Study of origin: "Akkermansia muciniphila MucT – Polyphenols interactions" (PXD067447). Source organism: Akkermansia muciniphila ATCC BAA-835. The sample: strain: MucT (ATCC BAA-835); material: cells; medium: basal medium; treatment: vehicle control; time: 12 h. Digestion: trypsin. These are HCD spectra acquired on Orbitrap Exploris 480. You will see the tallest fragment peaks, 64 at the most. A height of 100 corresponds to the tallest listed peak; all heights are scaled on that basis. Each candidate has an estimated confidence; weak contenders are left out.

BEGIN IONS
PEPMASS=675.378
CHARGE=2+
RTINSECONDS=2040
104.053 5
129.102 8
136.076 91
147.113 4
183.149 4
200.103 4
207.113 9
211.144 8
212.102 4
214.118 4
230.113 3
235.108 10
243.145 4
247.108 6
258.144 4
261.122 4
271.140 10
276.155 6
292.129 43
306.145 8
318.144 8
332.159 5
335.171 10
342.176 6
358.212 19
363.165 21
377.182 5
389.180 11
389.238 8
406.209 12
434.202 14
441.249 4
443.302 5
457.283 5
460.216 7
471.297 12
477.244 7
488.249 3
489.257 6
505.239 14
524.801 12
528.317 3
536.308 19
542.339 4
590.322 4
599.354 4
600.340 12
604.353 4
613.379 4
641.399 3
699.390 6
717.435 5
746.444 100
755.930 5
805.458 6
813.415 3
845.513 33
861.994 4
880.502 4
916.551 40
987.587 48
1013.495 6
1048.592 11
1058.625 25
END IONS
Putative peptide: GAYAAAVPIFIEK
Conf.: 0.99
Modified residues: none
Molecular formula: C65H100N14O17
Matched intensity: 77%
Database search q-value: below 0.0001
Protein: NAD-dependent epimerase/dehydratase (Amuc_0029, B2UL87)
Location: 179-191
Species: Akkermansia muciniphila
Observed mass: 1348.741 Da
Interpreted peaks:
y1-H2O+ 129.10
immonium Y 136.08
y1+ 147.11
PI-CO internal 183.15
AY-CO internal 207.11
PI internal 211.14
AAA internal 214.12
AY internal 235.11
y2-H2O+ 258.14
y2+ 276.16
b3+ 292.13
AYA internal 306.15
a4+ 335.17
PIF internal 358.21
b4+ 363.17
AYAA internal 377.18
y3+ 389.24
a5+ 406.21
b5+ 434.20
VPIF internal 457.28
PIFI internal 471.30
a6+ 477.24
b6+ 505.24
y4+ 536.31
PIFIE internal 600.34
y6+ 746.44
y7+ 845.51
y8+ 916.55
y9+ 987.59
y10+ 1058.63